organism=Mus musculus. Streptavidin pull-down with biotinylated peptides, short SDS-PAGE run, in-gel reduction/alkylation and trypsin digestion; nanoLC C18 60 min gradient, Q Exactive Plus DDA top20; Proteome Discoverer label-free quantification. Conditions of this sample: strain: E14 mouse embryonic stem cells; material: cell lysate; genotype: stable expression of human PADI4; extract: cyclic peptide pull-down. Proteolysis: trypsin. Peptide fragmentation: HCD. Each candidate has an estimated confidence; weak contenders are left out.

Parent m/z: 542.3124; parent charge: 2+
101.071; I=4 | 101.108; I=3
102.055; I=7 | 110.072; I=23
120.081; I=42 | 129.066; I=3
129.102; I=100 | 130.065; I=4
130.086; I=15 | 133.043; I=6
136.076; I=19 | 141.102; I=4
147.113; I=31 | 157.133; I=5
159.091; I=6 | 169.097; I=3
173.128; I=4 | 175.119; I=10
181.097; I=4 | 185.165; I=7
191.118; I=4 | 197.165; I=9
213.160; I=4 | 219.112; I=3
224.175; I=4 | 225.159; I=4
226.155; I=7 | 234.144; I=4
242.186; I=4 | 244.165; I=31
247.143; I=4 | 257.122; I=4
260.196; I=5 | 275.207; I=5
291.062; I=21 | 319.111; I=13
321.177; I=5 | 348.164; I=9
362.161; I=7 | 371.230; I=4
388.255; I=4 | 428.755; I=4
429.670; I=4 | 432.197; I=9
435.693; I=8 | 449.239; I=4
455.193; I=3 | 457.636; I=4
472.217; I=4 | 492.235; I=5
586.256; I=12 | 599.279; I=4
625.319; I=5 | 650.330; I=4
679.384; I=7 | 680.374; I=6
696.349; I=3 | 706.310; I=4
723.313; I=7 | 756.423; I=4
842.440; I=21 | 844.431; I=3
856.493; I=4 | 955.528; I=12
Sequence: KLYYQQLK (firm)
Chemical formula: C52H82N12O13 | Calculated monoisotopic mass: 1082.6124 Da | Error: -2.0 ppm | Explained intensity: 39% | Cleavages seen: 5 of 7 | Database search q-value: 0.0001 | Protein's organism: Mus musculus
Peak labels: 101.07 is immonium Q, 101.11 is a1, 129.10 is y1-H2O, 130.09 is y1-NH3, 136.08 is immonium Y, 147.11 is y1, 224.18 is b2-H2O, 225.16 is b2-NH3, 242.19 is b2, 260.20 is y2, 371.23 is y3-NH3, 388.26 is y3, 455.19 is internal YYQ, 842.44 is y6, 955.53 is y7